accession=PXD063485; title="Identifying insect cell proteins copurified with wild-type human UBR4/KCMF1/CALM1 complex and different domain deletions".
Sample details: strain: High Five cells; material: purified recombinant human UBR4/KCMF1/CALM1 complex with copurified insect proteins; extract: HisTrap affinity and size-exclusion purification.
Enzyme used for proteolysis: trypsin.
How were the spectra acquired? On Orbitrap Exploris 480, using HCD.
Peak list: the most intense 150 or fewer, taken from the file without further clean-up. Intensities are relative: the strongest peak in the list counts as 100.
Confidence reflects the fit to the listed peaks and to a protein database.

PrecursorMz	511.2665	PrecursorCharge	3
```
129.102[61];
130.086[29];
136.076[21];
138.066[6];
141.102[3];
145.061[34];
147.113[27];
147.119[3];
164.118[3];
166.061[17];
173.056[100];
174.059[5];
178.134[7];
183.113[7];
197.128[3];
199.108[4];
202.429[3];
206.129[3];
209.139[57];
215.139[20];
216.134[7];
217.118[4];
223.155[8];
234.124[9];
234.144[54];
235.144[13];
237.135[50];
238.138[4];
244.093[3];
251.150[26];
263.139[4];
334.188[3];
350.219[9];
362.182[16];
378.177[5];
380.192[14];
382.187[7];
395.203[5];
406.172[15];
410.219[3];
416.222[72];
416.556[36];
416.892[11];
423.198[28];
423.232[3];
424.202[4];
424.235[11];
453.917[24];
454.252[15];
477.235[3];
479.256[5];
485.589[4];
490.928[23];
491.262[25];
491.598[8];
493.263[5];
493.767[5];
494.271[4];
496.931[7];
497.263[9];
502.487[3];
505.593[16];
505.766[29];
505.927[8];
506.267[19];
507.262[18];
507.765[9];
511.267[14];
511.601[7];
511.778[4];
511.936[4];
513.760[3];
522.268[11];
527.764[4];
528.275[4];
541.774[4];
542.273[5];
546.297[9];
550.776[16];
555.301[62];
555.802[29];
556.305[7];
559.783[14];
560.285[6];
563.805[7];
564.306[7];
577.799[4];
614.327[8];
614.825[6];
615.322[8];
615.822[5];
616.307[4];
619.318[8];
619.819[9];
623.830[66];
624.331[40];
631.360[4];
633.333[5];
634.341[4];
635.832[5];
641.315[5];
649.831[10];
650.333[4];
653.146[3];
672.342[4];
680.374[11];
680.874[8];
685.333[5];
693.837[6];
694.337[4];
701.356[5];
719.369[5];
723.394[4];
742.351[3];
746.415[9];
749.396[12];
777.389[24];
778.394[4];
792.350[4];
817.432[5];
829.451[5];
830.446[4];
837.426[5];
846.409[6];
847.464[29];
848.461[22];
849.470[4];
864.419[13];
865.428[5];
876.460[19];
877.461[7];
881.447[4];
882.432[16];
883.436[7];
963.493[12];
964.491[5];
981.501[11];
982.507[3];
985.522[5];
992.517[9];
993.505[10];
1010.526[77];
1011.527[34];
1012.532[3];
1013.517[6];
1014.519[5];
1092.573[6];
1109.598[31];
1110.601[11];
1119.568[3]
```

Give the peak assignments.
147.11: y1; 234.14: y2; 477.24: y4; 633.33: y5; 746.42: y6; 847.46: y7; 424.24: y7^2; 1010.53: y8; 505.77: y8^2; 1109.60: y9; 555.30: y9^2; 623.83: y10^2; 416.22: y10^3; 680.37: y11^2; 453.92: y11^3; 173.06: b1; 423.20: b3; 522.27: b4; 685.33: b5; 649.83: b10^2; 129.10: y1-18; 130.09: y1-17; 216.13: y2-18; 217.12: y2-17; 615.32: y5-18; 616.31: y5-17; 829.45: y7-18; 992.52: y8-18; 993.51: y8-17; 1092.57: y9-17; 546.30: y9-18^2; 881.45: b7-18; 641.32: b10-17^2; 145.06: a1; 395.20: a3; 494.27: a4; 505.59: prec-17^3; 511.27: prec^3; 197.13: internal TL-18; 209.14: internal HV-28; 215.14: internal TL; 223.16: internal IH-28; 235.14: internal VY-28; 237.14: internal HV; 244.09: internal NE; 251.15: internal IH; 263.14: internal VY; 350.22: internal IHV; 136.08: imm(Y); 174.06: b1 13C; 238.14: internal HV 13C; 416.56: y10^3 13C; 416.89: y10^3 13C2; 424.20: b3 13C; 454.25: y11^3 13C; 505.93: prec-17^3 13C; 506.27: y8^2 13C; 511.60: prec^3 13C; 511.94: prec^3 13C2; 555.80: y9^2 13C; 556.31: y9^2 13C2; 624.33: y10^2 13C; 634.34: y5 13C; 650.33: b10^2 13C; 680.87: y11^2 13C; 848.46: y7 13C; 849.47: y7 13C2; 1011.53: y8 13C; 1012.53: y8 13C2; 1110.60: y9 13C

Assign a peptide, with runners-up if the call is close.
[Carbamyl]-EIHVYTLRNESK
Match probability: 90%